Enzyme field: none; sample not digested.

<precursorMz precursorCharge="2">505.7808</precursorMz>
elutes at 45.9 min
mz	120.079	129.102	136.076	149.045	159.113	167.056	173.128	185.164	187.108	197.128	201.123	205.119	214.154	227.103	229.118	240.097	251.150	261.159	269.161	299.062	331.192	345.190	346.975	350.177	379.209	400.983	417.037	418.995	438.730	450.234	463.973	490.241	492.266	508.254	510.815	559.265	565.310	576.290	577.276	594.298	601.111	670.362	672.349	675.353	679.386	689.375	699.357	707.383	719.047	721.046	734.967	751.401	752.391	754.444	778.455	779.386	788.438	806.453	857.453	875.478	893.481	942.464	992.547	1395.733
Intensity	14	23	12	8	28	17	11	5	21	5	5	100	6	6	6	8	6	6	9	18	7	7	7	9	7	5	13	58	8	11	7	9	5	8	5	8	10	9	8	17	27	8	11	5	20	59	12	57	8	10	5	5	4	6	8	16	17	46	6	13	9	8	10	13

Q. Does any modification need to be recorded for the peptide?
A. No, there is none to report.

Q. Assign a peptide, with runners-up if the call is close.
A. QLHAGSLVSV [very high, 99%]

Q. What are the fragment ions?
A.
- 173.128: internal SL-CO
- 187.108: y2-H2O
- 201.123: internal SL
- 205.119: y2
- 214.154: a2
- 251.150: internal LH
- 345.190: b7-H2O(2+)
- 379.209: b3
- 438.730: b9-NH3(2+)
- 490.241: b5-NH3
- 576.290: b6-H2O
- 577.276: b6-NH3
- 594.298: b6
- 679.386: a7
- 689.375: b7-H2O
- 707.383: b7
- 778.455: a8
- 788.438: b8-H2O
- 806.453: b8
- 875.478: b9-H2O
- 893.481: b9

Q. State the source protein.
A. Mitofusin-2 (MFN2, O95140), residues 172 to 181.

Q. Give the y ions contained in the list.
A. y2.

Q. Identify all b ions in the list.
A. b3, b6, b7, b8 and b9.